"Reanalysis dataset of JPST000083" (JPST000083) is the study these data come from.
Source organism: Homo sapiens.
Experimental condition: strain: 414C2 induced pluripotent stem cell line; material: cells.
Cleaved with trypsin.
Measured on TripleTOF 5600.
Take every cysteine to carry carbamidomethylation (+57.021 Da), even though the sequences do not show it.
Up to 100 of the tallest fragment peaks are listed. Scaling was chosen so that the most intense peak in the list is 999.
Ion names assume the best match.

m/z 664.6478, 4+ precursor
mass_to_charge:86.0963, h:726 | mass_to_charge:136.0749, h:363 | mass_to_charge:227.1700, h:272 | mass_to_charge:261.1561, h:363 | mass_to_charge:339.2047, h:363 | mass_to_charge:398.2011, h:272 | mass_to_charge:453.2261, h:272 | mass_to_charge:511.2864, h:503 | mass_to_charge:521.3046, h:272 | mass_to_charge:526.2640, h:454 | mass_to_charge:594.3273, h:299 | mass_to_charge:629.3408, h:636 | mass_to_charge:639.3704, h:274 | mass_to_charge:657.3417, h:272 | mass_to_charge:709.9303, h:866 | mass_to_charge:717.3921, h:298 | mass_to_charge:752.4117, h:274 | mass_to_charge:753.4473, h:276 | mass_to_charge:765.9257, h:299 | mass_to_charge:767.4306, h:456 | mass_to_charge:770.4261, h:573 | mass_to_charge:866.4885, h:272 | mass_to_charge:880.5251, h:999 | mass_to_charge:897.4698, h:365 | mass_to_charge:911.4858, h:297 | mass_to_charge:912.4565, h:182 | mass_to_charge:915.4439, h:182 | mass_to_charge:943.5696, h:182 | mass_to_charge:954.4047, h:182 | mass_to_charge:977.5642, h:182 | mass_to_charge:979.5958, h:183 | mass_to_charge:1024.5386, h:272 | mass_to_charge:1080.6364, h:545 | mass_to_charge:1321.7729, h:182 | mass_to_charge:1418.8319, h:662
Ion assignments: {"261.1561": "y2", "511.2864": "y4", "767.4306": "y6", "880.5251": "y7", "979.5958": "y8", "1080.6364": "y9", "1321.7729": "y11", "1418.8319": "y12", "709.9303": "y12(2+)", "943.5696": "y16(2+)", "657.3417": "b6", "770.4261": "b7", "526.2640": "b5-H2O", "752.4117": "b7-H2O", "866.4885": "b8-NH3", "86.0963": "L/I immonium"}
Putative IDs:
1) QISQSILLLLQPLQTVIQKLHNK 90%
Chemical formula: C121H211N33O33; Matched intensity: 57%; Bond coverage: 10 of 22; Protein: Glomulin (GLMN, Q92990); Taxon: Homo sapiens; Neutral mass: 2654.562 Da; Order not shown by the fragments: Q1-I6, L8-Q11, L13-Q14, Q18-K19, L20-H21, N22-K23